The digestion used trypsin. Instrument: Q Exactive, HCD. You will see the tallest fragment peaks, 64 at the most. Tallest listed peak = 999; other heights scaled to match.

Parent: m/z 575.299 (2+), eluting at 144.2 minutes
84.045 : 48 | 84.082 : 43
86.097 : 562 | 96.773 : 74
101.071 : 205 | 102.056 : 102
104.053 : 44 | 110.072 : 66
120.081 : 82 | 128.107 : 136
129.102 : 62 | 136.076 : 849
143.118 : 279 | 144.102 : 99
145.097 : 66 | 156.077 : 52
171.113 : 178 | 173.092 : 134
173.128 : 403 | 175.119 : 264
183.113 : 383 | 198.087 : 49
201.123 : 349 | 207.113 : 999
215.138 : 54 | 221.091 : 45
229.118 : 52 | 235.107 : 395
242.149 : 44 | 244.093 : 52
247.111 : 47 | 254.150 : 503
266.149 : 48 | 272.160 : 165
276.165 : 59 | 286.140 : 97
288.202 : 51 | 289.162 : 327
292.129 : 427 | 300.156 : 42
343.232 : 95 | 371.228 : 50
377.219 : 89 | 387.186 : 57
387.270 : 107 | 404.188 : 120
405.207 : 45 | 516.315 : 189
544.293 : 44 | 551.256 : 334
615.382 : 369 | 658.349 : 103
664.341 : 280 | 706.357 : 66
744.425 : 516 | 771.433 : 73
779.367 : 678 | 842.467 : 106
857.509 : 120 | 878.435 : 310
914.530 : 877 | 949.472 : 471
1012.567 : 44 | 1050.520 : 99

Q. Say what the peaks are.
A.
175.119 y(1) +R
289.162 y(3) +GG
404.188 y(4) +D
551.256 y(5) +F
664.341 y(6) +I
779.367 y(7) +D
878.435 y(8) +V
949.472 y(9) +A
1050.520 y(10) +T
201.123 b(2) +VT
272.160 b(3) +A
371.228 b(4) +V
183.113 b(2)-H2O
254.150 b(3)-H2O
173.128 a(2)
343.232 a(4)
143.118 internal AV-CO
145.097 internal TA-CO
171.113 internal AV
173.092 internal TA
229.118 internal DI
286.140 internal AVD
387.186 internal TAVD
86.097 imm. L/I
120.081 imm. F

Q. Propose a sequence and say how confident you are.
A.
* VTAVDIFDGGR (confidence 0.99)

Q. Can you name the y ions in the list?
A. y1, y3, y4, y5, y6, y7, y8, y9 and y10.

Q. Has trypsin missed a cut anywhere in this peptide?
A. None were missed.